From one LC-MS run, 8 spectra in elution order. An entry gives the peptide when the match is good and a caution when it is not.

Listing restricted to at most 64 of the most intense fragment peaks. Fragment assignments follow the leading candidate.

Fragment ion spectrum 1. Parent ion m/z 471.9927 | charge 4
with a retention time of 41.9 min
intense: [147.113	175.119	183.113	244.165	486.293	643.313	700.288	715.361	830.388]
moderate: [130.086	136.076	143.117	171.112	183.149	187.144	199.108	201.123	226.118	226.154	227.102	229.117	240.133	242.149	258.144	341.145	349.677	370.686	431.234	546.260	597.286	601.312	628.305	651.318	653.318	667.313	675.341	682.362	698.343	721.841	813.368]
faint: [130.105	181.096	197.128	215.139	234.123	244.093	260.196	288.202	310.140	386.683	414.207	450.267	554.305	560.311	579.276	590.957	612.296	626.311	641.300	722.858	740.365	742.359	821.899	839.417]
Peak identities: 175.119 y1, 560.311 y4, 675.341 y5, 653.318 y10²⁺, 721.841 y11²⁺, 821.899 y13²⁺, 590.957 y15³⁺, 171.112 b2, 242.149 b3, 143.117 a2
Proposed peptides:
  LGASLHNQMEKDEQKR with an M+1 precursor (confidence 90%)
Mods: none; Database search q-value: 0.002; Neutral mass: 1883.942 Da (M+1 peak)

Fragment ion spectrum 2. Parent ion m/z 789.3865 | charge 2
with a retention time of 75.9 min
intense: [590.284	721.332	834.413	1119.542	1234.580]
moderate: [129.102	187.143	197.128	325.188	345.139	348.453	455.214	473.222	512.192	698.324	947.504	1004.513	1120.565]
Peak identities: 947.504 y7, 1004.513 y8, 1119.542 y9, 345.139 b3
Proposed peptides:
  TDQLDGETDWKLR with an M+1 precursor (confidence 90%)
Mods: none; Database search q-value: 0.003; Neutral mass: 1576.758 Da (M+1 peak)

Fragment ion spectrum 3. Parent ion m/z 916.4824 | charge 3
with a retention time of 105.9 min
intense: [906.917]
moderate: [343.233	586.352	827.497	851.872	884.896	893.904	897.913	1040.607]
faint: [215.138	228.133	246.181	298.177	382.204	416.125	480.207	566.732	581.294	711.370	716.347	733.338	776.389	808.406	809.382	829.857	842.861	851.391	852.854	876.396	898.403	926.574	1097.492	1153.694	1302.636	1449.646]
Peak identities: 246.181 y2, 343.233 y3, 586.352 y6, 827.497 y8, 926.574 y9, 1040.607 y10, 1153.694 y11, 776.389 b7, 1302.636 b12
Proposed peptides:
  TSTTTQRPVNSEQYLNVQLATAPVK with an M+1 precursor (confidence 80%)
  TSTTTQRPVNSEQ[Deamidated]YLNVQLATAPVK (confidence 5%)
  none of these (confidence 15%)
The 1 Da shift has two readings: isotope or deamidation.
Neutral mass: 2746.425 Da (M+1 peak)

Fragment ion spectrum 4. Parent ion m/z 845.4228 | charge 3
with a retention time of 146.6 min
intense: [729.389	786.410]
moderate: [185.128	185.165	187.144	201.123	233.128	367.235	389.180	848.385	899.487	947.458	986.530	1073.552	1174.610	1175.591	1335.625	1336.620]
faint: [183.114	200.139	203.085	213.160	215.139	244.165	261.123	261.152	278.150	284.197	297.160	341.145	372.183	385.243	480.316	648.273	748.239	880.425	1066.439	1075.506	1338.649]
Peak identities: 729.389 y6, 786.410 y7, 899.487 y8, 986.530 y9, 1073.552 y10, 1174.610 y11, 185.128 b2, 284.197 b3, 385.243 b4, 367.235 b4-H2O, 480.316 b5-H2O, 183.114 internal VT-H2O, 185.165 internal LV-CO, 187.144 internal TI-CO, 201.123 internal VT, 213.160 internal LV, 215.139 internal TI, 341.145 internal PNE
Proposed peptides:
  ALVTISGNC[Methylthio]PNEITSSIGPNELTR with an M+2 precursor (confidence 90%)
Mods: methylthio (MMTS) blocking on C9; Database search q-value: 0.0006; Neutral mass: 2533.247 Da (M+2 peak)

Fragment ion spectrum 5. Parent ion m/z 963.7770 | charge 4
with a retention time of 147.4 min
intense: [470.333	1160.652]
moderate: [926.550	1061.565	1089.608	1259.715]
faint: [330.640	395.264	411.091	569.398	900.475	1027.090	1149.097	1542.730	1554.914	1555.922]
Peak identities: 470.333 y4, 569.398 y5, 926.550 y8, 1089.608 y9, 1160.652 y10, 1259.715 y11, 1554.914 y14, 1027.090 y19²⁺, 1542.730 b13, 1149.097 b20²⁺, 395.264 internal PVVV, 1555.922 y14 13C
Proposed peptides:
  ELTEDLKLNDEEIKKPTDGKPVVVAYDELVPLIK with an M+1 precursor (confidence 70%)
  ELTEDLKLN[Deamidated]DEEIKKPTDGKPVVVAYDELVPLIK (confidence 20%)
The 1 Da shift has two readings: isotope or deamidation.
Neutral mass: 3851.079 Da (M+1 peak)

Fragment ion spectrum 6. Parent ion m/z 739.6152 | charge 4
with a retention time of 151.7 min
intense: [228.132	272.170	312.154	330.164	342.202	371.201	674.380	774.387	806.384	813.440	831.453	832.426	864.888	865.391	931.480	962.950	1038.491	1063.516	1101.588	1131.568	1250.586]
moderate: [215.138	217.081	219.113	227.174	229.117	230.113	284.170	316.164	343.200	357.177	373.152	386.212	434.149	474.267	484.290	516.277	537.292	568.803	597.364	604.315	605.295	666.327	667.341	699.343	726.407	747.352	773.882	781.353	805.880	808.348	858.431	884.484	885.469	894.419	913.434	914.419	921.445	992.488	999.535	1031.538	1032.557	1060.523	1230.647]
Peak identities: 284.170 y2, 371.201 y3, 484.290 y4, 597.364 y5, 726.407 y6, 813.440 y7, 884.484 y8, 1031.538 y9, 516.277 y9²⁺, 808.348 b15²⁺, 864.888 b16²⁺, 962.950 b18²⁺, 312.154 internal SEI-H2O, 330.164 internal SEI, 373.152 internal QD[Dehydrated]F, 865.391 b16²⁺ 13C
Proposed peptides:
  GQD[Dehydrated]FHIAGESYAGHYIPVFASEILSHK (confidence 20%)
  GQDFHIAGE[Dehydrated]SYAGHYIPVFASEILSHK (confidence 10%)
  none of these (confidence 70%)
Same sequence; the site is what is uncertain.
Neutral mass: 2954.432 Da

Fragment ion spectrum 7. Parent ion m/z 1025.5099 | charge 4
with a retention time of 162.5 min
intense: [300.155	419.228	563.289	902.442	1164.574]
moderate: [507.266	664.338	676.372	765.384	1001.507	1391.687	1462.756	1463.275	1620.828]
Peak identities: 563.289 y4, 664.338 y5, 765.384 y6, 902.442 y7, 1001.507 y8, 1164.574 y9, 1391.687 y11, 507.266 y12³⁺, 1620.828 y13, 300.155 b3
Proposed peptides:
  LADFGSTSTC[Methylthio]FPIVTTHQDIALLTQNIYVHTTPQYR with an M+1 precursor (confidence 90%)
Mods: methylthio (MMTS) blocking on C10; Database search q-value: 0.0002; Neutral mass: 4098.010 Da (M+1 peak)

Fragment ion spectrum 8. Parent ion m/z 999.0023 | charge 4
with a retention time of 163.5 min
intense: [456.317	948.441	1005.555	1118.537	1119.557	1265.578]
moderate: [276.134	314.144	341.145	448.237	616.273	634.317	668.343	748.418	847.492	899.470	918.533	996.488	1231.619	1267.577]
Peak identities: 448.237 y4, 634.317 y5, 948.441 y8, 1118.537 y10, 1231.619 y11, 1265.578 b11, 276.134 internal FQ
Proposed peptides:
  GPDPEVYQHEIPGGQLTNLLFQAQQLGLGEQWAETK with an M+1 precursor (confidence 55%)
  none of these (confidence 45%)
Neutral mass: 3991.980 Da (M+1 peak)

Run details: Derived from Saccharomyces cerevisiae. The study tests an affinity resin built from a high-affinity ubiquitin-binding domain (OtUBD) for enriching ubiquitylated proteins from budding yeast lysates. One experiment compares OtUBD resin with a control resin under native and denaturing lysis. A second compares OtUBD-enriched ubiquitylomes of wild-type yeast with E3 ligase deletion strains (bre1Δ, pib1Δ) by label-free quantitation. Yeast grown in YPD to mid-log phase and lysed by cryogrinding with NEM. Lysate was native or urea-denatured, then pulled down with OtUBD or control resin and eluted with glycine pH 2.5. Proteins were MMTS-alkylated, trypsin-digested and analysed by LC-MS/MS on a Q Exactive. Sample conditions: material: whole cell lysate, affinity pulldown eluate; medium: YPD; time: mid-exponential phase. Proteins were subjected to digestion with trypsin. These spectra were measured on Q Exactive.